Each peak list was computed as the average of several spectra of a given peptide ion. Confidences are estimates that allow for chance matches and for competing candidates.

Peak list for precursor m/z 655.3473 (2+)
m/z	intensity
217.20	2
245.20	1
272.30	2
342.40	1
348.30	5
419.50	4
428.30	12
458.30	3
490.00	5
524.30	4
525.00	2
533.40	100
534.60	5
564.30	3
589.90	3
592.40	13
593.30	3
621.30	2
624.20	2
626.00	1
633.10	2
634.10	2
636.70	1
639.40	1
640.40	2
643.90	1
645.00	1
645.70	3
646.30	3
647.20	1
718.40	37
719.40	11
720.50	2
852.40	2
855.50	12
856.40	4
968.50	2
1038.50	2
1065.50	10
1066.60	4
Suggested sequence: MLPLHPYWPR (0.99)
Modifications: none
Chemical formula: C64H92N16O12S
From protein: 3-beta-hydroxysteroid-Delta(8),Delta(7)-isomerase (Ebp, Q9JJ46)
Position in protein: 5-14
Ions assigned: a2 (217.20) | b2 (245.20) | y6^2 (428.30) | y3 (458.30) | y8^2 (533.40) | a5 (564.30) | y9^2 (589.90) | b5 (592.40) | b5+i (593.30) | parent-H2O^2 (646.30) | y5 (718.40) | y5+i (719.40) | y6 (855.50) | y6+i (856.40) | b8 (1038.50) | y8 (1065.50) | y8+i (1066.60)

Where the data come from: Sample origin: Rattus norvegicus. The data were collected using CID fragmentation. The fragment scans are low resolution (about ±0.5 m/z).